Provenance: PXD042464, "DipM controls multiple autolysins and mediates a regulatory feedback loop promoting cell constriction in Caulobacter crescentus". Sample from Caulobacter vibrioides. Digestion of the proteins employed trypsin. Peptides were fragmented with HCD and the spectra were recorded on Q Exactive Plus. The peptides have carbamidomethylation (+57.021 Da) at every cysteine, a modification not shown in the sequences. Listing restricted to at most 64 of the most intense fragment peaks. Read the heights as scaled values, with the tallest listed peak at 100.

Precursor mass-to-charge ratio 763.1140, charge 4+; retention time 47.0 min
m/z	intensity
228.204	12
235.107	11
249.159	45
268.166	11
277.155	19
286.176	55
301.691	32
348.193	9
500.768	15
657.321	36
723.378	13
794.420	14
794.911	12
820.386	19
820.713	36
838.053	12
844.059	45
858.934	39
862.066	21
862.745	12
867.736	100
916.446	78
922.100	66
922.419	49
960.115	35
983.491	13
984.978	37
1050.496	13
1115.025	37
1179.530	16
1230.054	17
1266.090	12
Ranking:
- TALYAATEEMHDEAAFNALPEGDRLSAR (prob. 0.99)
Modified residues: none; Chemical formula: C130H201N37O46S; Calculated monoisotopic mass: 3048.4247 Da; Precursor mass error: +0.7 ppm; Share of listed intensity explained: 79%; Backbone bonds with an ion: 14 of 27; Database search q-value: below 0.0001; From protein: Proline--tRNA ligase (proS, B8GWT1); Position in protein: 252-279; Order taken from the database: T1-L3, F16-L19, P20-D23, R24-R28
Fragment annotation: 301.69: y5++, 500.77: y9++, 723.38: y13++, 794.42: y15++, 858.93: y16++, 916.45: y17++, 984.98: y18++, 1050.50: y19++, 1115.03: y20++, 1179.53: y21++, 1230.05: y22++, 820.39: y22+++, 844.06: y23+++, 867.74: y24+++, 922.10: y25+++, 286.18: b3, 983.49: y9-NH3, 268.17: b3-H2O, 235.11: YA internal, 249.16: LY-CO internal, 277.16: LY internal, 348.19: ALY internal, 820.71: y22+++ M+1